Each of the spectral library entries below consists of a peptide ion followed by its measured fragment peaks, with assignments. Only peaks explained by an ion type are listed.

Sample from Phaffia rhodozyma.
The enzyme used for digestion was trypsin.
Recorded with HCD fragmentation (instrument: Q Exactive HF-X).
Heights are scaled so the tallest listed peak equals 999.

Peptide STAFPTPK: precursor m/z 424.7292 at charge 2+
120.081 312 Imm-F
129.102 118 y1-H2O
130.086 56 y1-NH3
147.113 110 y1
161.092 613 a2
171.076 720 b2-H2O
189.087 423 b2
226.155 152 y2-H2O
242.113 418 b3-H2O
244.165 999 y2
260.124 91 b3
345.213 72 y3
346.175 49 internal FPT
415.726 49 precursor-H2O++
442.266 470 y4
571.324 66 y5-H2O
589.334 416 y5
642.361 74 y6-H2O
660.371 696 y6
Estimated probability: 99%

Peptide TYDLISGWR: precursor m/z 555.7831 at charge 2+
136.076 136 Imm-Y
158.092 18 y1-NH3
159.092 34 Imm-W
175.119 116 y1
199.180 17 internal LI-CO
201.123 43 internal IS
227.175 10 internal LI
229.118 28 internal DL
237.123 999 a2
244.108 15 internal GW
265.118 161 b2
279.097 56 internal YD
331.140 13 internal SGW
344.171 22 y2-NH3
361.198 15 y2
362.134 26 b3-H2O
380.145 372 b3
392.179 16 internal YDL
401.192 24 y3-NH3
418.219 83 y3
465.234 26 a4
475.219 10 b4-H2O
488.224 43 y4-NH3
493.230 40 b4
505.251 395 y4
600.324 12 y5-H2O
601.310 12 y5-NH3
618.335 324 y5
731.419 276 y6
828.433 23 y7-H2O
829.424 20 y7-NH3
846.446 723 y7
1009.509 39 y8
Estimated probability: 99%